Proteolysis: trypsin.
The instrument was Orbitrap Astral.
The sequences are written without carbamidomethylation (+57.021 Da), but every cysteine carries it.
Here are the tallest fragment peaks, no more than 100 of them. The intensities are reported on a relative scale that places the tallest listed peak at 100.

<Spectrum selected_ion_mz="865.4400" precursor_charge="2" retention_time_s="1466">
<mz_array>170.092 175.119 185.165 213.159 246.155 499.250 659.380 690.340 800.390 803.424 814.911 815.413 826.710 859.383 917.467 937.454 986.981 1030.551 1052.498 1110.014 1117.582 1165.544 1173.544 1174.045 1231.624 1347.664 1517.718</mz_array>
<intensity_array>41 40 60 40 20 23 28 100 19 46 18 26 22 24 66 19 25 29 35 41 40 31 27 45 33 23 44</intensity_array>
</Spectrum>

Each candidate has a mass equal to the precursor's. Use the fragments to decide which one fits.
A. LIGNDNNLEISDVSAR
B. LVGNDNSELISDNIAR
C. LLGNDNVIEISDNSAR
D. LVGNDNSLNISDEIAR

Answer: D
Match counts for b and y ions: 2 for A, 8 for B, 2 for C and 11 for D.

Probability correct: 99%
Marked peaks:
- 175.119: y1
- 246.155: y2
- 690.340: y6
- 803.424: y7
- 917.467: y8
- 1030.551: y9
- 1117.582: y10
- 1231.624: y11
- 1517.718: y14
- 213.159: b2
- 499.250: b5
- 800.390: y15-NH3²⁺
- 185.165: a2